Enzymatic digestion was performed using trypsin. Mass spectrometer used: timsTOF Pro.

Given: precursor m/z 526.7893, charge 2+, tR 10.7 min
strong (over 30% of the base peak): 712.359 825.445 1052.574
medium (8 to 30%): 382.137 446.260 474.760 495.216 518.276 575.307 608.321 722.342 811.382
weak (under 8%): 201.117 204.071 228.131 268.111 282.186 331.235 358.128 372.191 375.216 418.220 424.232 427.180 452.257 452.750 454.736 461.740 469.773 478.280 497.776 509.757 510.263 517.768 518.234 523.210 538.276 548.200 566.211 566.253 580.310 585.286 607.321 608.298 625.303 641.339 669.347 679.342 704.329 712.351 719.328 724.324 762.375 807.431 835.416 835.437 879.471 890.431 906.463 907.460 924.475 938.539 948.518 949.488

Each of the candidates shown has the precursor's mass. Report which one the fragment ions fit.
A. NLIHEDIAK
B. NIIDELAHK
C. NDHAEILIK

Answer: A

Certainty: 0.99
Peak identities: 228.131 (b2), 331.235 (y3), 382.137 (internal HED), 418.220 (b7²⁺), 446.260 (y4), 469.773 (y8²⁺), 478.280 (b4), 518.276 (precursor-NH3²⁺), 575.307 (y5), 607.321 (b5), 704.329 (b6-H2O), 712.359 (y6), 722.342 (b6), 807.431 (y7-H2O), 825.445 (y7), 835.437 (b7), 906.463 (b8), 938.539 (y8), 1052.574 (precursor)